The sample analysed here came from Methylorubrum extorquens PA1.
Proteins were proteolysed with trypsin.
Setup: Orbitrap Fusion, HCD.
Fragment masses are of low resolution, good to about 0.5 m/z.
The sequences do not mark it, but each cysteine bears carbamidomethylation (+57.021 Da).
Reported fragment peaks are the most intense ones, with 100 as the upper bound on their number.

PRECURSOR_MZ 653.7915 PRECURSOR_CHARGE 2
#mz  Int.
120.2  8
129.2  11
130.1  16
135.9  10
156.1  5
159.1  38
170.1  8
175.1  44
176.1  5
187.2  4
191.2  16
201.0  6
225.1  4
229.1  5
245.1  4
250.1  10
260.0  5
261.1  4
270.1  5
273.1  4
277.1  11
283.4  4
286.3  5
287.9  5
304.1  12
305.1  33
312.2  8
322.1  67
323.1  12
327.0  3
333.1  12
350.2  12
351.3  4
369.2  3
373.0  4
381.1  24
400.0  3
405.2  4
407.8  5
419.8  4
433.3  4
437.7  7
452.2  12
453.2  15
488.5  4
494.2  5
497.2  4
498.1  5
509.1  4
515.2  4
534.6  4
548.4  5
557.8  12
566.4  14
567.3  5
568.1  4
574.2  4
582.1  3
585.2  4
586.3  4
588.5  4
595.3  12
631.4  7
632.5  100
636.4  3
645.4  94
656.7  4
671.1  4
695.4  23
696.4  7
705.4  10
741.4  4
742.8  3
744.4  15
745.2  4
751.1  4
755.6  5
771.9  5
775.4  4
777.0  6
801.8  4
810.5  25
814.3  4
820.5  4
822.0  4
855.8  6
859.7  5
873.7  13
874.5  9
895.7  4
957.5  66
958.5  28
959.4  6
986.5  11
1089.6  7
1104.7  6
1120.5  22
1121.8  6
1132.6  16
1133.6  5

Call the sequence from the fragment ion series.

The 2+ precursor ion, m/z 653.7915, has neutral mass 1305.568 Da.

y ions: C-terminus first, starting mass water plus a proton (19.018):
y1 175.1: +156.1 = R
y3 453.2: +278.1 = a gap, perhaps D + Y, or F + M, or M + M(+15.99)
y4 566.4: +113.2 = L/I
y5 695.4: +129.0 = E
y6 810.5: +115.1 = D
y7 957.5: +147.0 = F
y8 1120.5: +163.0 = Y
Gap between the last y ion and the whole peptide (MH+): 186.1 = W

b series, read from the N-terminus, beginning at a proton (1.007):
b2 350.2: +349.2 = a gap, perhaps W + Y
b3 497.2: +147.0 = F
b5 741.4: +244.2 = a gap, perhaps D + E, or F + P, or L/I + M, or M(+15.99) + P
b? 1132.6: +391.2 = an unread stretch
From the final b ion to the full peptide (MH+, water subtracted): 156.0 = R

So far the sequence reads WYFDEL[278.1]R, with masses in place of the unread parts. Mass does not tell L from I, so L stands for either.

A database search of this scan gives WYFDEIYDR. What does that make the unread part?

278.1 = YD (calculated 278.090)
Whole peptide: calculated 1305.567 Da, measured 1305.568.

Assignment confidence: 0.99
Ions assigned: 322.1 is a2+ | 957.5 is y7+ | 175.1 is y1+ | 958.5 is y7+ 13C | 810.5 is y6+ | 695.4 is y5+ | 1120.5 is y8+ | 1132.6 is b8+ | 453.2 is y3+ | 566.4 is y4+ | 350.2 is b2+ | 120.2 is imm(F) | 696.4 is y5+ 13C | 548.4 is y4-H2O+ | 1133.6 is b8+ 13C | 567.3 is y4+ 13C | 273.1 is y2-NH3+ | 351.3 is b2+ 13C | 741.4 is b5+ | 497.2 is b3+